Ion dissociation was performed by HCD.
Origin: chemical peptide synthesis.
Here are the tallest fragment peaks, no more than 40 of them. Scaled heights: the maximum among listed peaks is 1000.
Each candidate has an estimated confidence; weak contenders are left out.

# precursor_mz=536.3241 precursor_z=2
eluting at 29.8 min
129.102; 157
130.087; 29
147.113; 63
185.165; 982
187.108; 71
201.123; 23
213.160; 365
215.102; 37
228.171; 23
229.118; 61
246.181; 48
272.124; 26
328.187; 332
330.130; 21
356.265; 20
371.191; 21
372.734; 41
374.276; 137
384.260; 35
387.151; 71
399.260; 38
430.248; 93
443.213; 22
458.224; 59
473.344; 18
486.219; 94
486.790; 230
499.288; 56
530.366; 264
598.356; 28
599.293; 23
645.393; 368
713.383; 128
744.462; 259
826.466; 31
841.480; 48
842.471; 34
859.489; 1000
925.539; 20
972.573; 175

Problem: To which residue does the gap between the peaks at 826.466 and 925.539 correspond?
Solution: gap=99.073; residue=valine (V); residue mass=99.068

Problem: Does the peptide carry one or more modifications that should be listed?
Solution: No modifications to list.

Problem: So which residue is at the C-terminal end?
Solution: K, that is, lysine.

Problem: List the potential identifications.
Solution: VLDVDGVKVK [confident]

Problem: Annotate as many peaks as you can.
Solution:
859.489 y8
185.165 a2
645.393 y6
213.160 b2
328.187 b3
530.366 y5
744.462 y7
486.790 y9++
972.573 y9
129.102 y1-H2O
374.276 y3
430.248 y8++
187.108 int. DV-CO
387.151 int. DVDG
147.113 y1
229.118 int. LD
246.181 y2
841.480 y8-H2O
372.734 y7++
215.102 int. DV
384.260 int. GVKV
826.466 b8
130.087 y1-NH3
272.124 int. VDG
201.123 int. LD-CO
228.171 y2-H2O
443.213 int. LDVD
330.130 int. DVD
371.191 int. VDGV
925.539 b9
356.265 y3-H2O
473.344 y4

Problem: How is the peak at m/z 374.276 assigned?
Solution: That's y3 at m/z 374.276, in other words the last 3 residues (KVK), charge 1+.

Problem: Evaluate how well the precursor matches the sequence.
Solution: From the calculated m/z, 536.3241, an error of +0.1 ppm follows.

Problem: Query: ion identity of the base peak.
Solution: m/z 859.489 is labelled y8, which refers to the last 8 residues (DVDGVKVK), charge 1+.